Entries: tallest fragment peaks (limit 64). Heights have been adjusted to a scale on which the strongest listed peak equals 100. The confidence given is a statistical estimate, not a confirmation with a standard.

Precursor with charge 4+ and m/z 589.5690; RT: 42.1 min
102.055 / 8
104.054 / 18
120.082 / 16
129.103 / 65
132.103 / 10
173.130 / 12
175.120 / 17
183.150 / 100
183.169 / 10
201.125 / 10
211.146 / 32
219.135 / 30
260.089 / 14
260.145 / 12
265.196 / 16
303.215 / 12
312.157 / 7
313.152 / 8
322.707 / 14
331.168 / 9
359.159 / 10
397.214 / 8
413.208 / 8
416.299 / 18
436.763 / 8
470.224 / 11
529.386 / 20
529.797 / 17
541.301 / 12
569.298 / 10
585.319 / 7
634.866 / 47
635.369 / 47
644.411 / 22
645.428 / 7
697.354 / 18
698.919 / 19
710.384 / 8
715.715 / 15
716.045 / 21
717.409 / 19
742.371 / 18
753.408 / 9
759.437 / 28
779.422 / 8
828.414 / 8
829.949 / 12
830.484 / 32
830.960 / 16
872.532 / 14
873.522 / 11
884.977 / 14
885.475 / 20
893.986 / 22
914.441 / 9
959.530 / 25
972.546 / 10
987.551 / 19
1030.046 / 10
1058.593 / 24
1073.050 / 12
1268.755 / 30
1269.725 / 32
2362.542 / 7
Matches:
#1 PLSDGVQMMKPIADLDDLLKR 99%
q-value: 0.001 | Organism: Acididesulfobacillus acetoxydans | Residues the ladder does not order: S3-D4, P11-I12
Labelled peaks:
175.120,y1
303.215,y2
416.299,y3
529.386,y4
265.196,y4²⁺
644.411,y5
322.707,y5²⁺
759.437,y6
872.532,y7
436.763,y7²⁺
987.551,y8
1058.593,y9
529.797,y9²⁺
634.866,y11²⁺
698.919,y12²⁺
829.949,y14²⁺
893.986,y15²⁺
1073.050,y19²⁺
715.715,y19³⁺
753.408,y20³⁺
211.146,b2
413.208,b4
470.224,b5
569.298,b6
697.354,b7
742.371,b14²⁺
884.977,y15-H2O²⁺
885.475,y15-NH3²⁺
183.150,a2
541.301,a6
585.319,parent-NH3⁴⁺
173.130,int(LS-CO)
201.125,int(LS)
260.089,int(SDG)
260.145,int(MK)
359.159,int(SDGV)
104.054,Imm-M
635.369,y11²⁺+i
716.045,y19³⁺+i

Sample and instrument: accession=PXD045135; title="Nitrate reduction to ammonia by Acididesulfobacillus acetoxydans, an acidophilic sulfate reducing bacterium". Derived from Acididesulfobacillus acetoxydans. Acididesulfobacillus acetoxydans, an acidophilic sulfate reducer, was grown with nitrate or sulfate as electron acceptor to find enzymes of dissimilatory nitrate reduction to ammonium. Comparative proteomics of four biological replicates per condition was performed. The sample: strain: DSM 29876; material: cells; medium: anoxic basal medium with glycerol and yeast extract; time: mid-exponential phase; treatment: nitrate as electron acceptor (20 mM nitrate). Proteins were proteolysed with trypsin. MS instrument: Orbitrap Exploris 480 | fragmentation: HCD.